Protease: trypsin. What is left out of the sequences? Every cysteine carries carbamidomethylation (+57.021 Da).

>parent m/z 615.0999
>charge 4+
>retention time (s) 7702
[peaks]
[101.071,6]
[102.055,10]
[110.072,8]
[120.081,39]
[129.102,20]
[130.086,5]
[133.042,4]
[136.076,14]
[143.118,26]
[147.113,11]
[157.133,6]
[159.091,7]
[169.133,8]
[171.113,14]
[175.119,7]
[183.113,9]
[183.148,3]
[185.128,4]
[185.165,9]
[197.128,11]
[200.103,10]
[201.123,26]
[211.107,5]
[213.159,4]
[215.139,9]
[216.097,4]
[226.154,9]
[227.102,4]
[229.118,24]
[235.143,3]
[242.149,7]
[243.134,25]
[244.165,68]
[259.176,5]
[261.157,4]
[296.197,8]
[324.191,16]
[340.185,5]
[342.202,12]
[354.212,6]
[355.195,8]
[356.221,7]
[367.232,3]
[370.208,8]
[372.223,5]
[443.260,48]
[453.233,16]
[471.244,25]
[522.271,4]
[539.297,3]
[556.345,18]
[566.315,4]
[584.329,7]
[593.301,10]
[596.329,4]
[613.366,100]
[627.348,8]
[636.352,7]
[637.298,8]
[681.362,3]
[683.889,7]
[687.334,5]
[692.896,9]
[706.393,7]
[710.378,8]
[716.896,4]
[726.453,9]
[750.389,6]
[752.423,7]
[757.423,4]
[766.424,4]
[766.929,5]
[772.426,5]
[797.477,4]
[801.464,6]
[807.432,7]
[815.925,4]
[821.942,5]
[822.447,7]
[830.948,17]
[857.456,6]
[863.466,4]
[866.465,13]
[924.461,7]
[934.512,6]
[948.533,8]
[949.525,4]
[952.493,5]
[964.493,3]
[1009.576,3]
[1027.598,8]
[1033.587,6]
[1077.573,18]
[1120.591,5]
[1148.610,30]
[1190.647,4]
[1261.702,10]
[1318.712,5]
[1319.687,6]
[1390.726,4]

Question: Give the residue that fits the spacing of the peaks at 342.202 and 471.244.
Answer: It works out to 129.042, which fits glutamate (E) (residue mass 129.043).

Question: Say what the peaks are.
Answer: y6 (613.366), y2 (244.165), y4 (443.260), Imm-F (120.081), internal-LG-CO (143.118), a2 (201.123), internal-IE (243.134), b4 (471.244), b2 (229.118), y1-H2O (129.102), y5 (556.345), b14++ (830.948), b3-H2O (324.191), b4-H2O (453.233), internal-LG (171.113), b15++ (866.465), b3 (342.202), internal-PV (197.128), y1 (147.113), a1 (102.055), internal-AQ (200.103), internal-VI-CO (185.165), y2-H2O (226.154), y7 (726.453), internal-IE-CO (215.139), b12++ (692.896), Imm-H (110.072), b9-H2O (1027.598), y3-NH3 (355.195), internal-PV-CO (169.133), b11-H2O++ (627.348), internal-GIAQ (370.208), internal-ALG (242.149), b11++ (636.352), b12-H2O++ (683.889), b5 (584.329), b14-H2O++ 13C (822.447), b15-H2O++ (857.456), internal-AL-CO (157.133), Imm-Q (101.071), y3-H2O (354.212), y3 (372.223), internal-PELFEA (687.334), b14-H2O++ (821.942), y1-NH3 (130.086), internal-ELP (340.185), b13++ 13C (766.929), b2-H2O (211.107), internal-PE (227.102), b13-H2O++ (757.423), b5-H2O (566.315), internal-VI (213.159), b13++ (766.424), internal-LF (261.157), internal-AL (185.128)

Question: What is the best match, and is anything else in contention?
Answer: EVIELPVKHPELFEALGIAQPK
Chance of being right: 0.99

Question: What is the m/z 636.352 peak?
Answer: Identity of m/z 636.352: b11++ - the first 11 residues (EVIELPVKHPE), charge 2+.